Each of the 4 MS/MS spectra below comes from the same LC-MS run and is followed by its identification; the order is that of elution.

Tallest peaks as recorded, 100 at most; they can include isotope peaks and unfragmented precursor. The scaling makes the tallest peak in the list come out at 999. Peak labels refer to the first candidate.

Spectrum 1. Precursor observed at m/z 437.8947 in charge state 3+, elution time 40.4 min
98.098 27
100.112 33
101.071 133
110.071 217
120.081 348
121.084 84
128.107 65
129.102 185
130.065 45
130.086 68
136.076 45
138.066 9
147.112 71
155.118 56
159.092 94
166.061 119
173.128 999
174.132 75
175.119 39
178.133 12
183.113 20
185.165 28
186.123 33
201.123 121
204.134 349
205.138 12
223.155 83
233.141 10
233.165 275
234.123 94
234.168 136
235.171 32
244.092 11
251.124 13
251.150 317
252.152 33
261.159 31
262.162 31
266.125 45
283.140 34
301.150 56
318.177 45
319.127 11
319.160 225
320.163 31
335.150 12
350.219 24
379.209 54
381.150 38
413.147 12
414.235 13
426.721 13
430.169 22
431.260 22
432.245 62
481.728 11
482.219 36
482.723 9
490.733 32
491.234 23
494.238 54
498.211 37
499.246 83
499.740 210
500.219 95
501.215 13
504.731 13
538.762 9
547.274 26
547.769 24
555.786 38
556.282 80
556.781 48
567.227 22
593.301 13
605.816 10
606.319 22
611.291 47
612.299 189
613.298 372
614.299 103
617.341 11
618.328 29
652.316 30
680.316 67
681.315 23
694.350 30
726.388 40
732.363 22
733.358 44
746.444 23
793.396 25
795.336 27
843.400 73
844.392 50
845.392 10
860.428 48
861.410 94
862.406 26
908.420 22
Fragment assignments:
a2 173.128
y2 204.134
internal-LH 251.150
y3 319.160
H immonium 110.071
y8++ 499.740
y1-H2O 129.102
Q immonium 101.071
b2 201.123
y7 861.410
W immonium 159.092
internal-LH-CO 223.155
y9++ 556.282
a2 isotope 174.132
y7-H2O 843.400
y1 147.112
y1-NH3 130.086
y4 432.245
y5-NH3++ 301.150
internal-LHQ 379.209
internal-LHQD 494.238
y7-NH3 844.392
y9++ isotope 556.781
internal-HQ 266.125
y6 733.358
internal-HQD 381.150
internal-LH isotope 252.152
y2-H2O 186.123
y8-H2O++ 490.733
y3 isotope 320.163
b6 694.350
y5 618.328
y7 isotope 862.406
y9-H2O++ 547.274
internal-VLH 350.219
y8-H2O++ isotope 491.234
internal-HQDW 567.227
internal-QDW 430.169
b2-H2O 183.113
y4-H2O 414.235
y2 isotope 205.138
internal-QD 244.092
y10++ 605.816
y7-NH3 isotope 845.392
Rank 1: TVLHQDWLN[Deamidated]GK [confident, 99%]
Elemental formula: C59H90N16O18; Observed mass: 1310.662 Da; Residues whose order the peaks leave open: none

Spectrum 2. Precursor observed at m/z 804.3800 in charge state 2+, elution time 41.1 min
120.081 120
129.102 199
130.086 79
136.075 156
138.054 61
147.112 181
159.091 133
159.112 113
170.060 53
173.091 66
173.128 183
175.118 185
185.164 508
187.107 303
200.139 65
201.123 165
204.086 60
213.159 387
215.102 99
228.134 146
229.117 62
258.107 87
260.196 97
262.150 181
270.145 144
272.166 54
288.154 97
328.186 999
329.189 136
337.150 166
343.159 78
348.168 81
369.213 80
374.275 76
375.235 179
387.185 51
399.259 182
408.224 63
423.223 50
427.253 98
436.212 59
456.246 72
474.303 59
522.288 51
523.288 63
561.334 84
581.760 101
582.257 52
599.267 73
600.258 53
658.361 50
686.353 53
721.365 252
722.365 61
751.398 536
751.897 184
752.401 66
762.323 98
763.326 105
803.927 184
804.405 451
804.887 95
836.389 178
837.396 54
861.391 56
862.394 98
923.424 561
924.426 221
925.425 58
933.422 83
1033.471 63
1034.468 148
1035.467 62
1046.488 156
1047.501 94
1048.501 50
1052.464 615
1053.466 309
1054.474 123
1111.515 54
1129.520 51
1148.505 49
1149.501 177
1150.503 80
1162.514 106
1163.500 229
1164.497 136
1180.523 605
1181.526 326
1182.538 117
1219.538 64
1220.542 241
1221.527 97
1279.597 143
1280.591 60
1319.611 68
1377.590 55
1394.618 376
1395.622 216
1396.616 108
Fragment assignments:
b3 328.186
y9 1052.464
y10 1180.523
y8 923.424
a2 185.164
b2 213.159
y12 1394.618
y10 isotope 1181.526
y9 isotope 1053.466
internal-SV 187.107
y6 721.365
y10-NH3 1163.500
y8 isotope 924.426
y12 isotope 1395.622
y1 175.118
internal-LS-CO 173.128
a4 399.259
y2 262.150
y3 375.235
y7 836.389
internal-LS 201.123
internal-VQ 228.134
y11 1279.597
y10-NH3 isotope 1164.497
b3 isotope 329.189
y9 2nd isotope 1054.474
y10 2nd isotope 1182.538
internal-SV-CO 159.112
y12 2nd isotope 1396.616
y10-H2O 1162.514
y10-H2O++ 581.760
internal-DV 215.102
b4 427.253
internal-QE 258.107
y5 561.334
internal-DVQ 343.159
internal-LDVQ 456.246
internal-VQ-CO 200.139
internal-LD 229.117
y6 isotope 722.365
y11 isotope 1280.591
y4 474.303
y8 2nd isotope 925.425
y12-NH3 1377.590
y7 isotope 837.396
y10-H2O++ isotope 582.257
Rank 1: VLDVQESDC[Carbamidomethyl]SVLSR via the M+1 peak [probable, 90%]
Elemental formula: C65H111N19O26S; Protein match: Histidine-rich glycoprotein (HRG, P04196); Observed mass: 1606.745 Da (M+1 peak); Residues whose order the peaks leave open: V1-L2

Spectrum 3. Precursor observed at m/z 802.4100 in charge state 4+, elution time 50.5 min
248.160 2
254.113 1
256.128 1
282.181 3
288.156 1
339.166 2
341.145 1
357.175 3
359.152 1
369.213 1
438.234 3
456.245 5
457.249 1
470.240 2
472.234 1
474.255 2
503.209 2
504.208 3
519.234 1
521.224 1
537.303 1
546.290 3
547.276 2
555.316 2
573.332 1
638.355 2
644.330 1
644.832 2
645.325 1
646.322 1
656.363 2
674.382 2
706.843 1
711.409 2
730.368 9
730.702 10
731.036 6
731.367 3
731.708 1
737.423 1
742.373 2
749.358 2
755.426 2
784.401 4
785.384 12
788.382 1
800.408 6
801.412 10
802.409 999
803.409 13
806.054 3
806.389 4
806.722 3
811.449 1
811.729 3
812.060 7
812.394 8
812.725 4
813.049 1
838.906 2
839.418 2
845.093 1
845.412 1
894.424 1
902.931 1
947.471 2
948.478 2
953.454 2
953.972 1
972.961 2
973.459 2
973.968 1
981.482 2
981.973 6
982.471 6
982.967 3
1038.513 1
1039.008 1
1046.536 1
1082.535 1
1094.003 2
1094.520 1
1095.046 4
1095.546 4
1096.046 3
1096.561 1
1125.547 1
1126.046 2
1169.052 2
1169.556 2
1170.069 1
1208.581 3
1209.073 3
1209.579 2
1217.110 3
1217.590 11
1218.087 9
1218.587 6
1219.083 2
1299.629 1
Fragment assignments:
prec++++ 802.409
y22++ 1217.590
y22++ isotope 1218.087
y22+++ isotope 812.394
y22+++ 812.060
y22++ 2nd isotope 1218.587
y17++ 981.973
y17++ isotope 982.471
b5-H2O 456.245
y22+++ 2nd isotope 812.725
y22-H2O++ isotope 1209.073
y22-H2O++ 1208.581
y17++ 2nd isotope 982.967
b4-H2O 357.175
y22-H2O++ 2nd isotope 1209.579
y5 547.276
y21++ isotope 1169.556
y17-NH3++ 973.459
b6-H2O 555.316
y2 248.160
y14++ 838.906
y16++ 953.454
b8-H2O 755.426
y21++ 1169.052
y22++ 3rd isotope 1219.083
b7-H2O 656.363
b5 474.255
b7 674.382
y20++ isotope 1126.046
y17-H2O++ 972.961
y20++ 1125.547
y17-NH3++ isotope 973.968
y13++ 788.382
y15-NH3++ 894.424
y18++ 1038.513
y18++ isotope 1039.008
b3 288.156
b5-H2O isotope 457.249
y15++ 902.931
y11 1299.629
y23+++ 845.093
y12++ 706.843
b6 573.332
Rank 1: SLSSVVTVPSSSLGTQTYIC[Carbamidomethyl]NVNHKPSN[Deamidated]TK [probable, 85%]
Elemental formula: C136H224N38O49S; Observed mass: 3205.611 Da; Residues whose order the peaks leave open: S1-S3, S4-V5, C20-K25, P26-N28, T29-K30

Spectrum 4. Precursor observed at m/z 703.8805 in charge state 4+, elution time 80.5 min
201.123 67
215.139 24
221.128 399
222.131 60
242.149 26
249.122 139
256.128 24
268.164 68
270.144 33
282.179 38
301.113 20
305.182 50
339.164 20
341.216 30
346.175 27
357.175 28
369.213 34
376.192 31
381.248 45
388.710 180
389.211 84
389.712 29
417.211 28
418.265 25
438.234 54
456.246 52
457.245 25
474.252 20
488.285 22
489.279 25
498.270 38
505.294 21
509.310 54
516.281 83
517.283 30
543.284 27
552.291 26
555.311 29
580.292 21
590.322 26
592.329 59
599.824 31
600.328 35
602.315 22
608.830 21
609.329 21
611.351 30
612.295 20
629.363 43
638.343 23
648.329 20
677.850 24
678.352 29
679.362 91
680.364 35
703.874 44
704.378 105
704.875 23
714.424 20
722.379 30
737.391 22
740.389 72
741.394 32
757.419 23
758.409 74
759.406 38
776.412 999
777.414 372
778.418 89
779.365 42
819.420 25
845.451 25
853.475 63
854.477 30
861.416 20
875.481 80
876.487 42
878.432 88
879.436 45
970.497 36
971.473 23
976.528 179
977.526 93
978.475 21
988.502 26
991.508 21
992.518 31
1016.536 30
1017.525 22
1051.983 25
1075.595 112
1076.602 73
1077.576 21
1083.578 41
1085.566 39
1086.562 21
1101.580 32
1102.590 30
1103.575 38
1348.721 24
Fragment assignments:
y8 776.412
a2 221.128
y8 isotope 777.414
y8++ 388.710
y10 976.528
b2 249.122
y11 1075.595
y10 isotope 977.526
y7 679.362
y8 2nd isotope 778.418
y8++ isotope 389.211
b5 516.281
y9 875.481
y8-H2O 758.409
y11 isotope 1076.602
b7-NH3 740.389
internal-PAV 268.164
y4-NH3++ 201.123
a2 isotope 222.131
y6 592.329
internal-PAVLQ 509.310
y3 305.182
internal-PAVL 381.248
prec++++ 703.874
b6 629.363
y9 isotope 876.487
b11-H2O 1083.578
b5-H2O 498.270
y8-H2O isotope 759.406
b10-H2O 970.497
y7 isotope 680.364
b11 1101.580
b7-NH3 isotope 741.394
b5 isotope 517.283
internal-VLQ 341.216
b6-H2O 611.351
b11 isotope 1102.590
y8++ 2nd isotope 389.712
b4 417.211
b3 346.175
internal-LQ 242.149
b10 988.502
y4 418.265
y14 1348.721
b10-NH3 971.473
b7 757.419
a5 488.285
y5 505.294
Rank 1: TFPAVLQSSGLYSLSSVVTVPSSSLGTK [confident, 99%]
Elemental formula: C126H206N30O42; Protein match: Immunoglobulin heavy constant gamma 4 (IGHG4, P01861); Observed mass: 2811.493 Da; Residues whose order the peaks leave open: T1-F2, S8-G10, Y12-L14, S15-V17, G26-K28

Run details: The sample derives from Homo sapiens. Sample details: material: serum antibodies; clinical group: pemphigus; extract: desmoglein affinity-purified (bound) fraction; method: LC-MS/MS, Q Exactive Plus. Precursor fragmentation: HCD.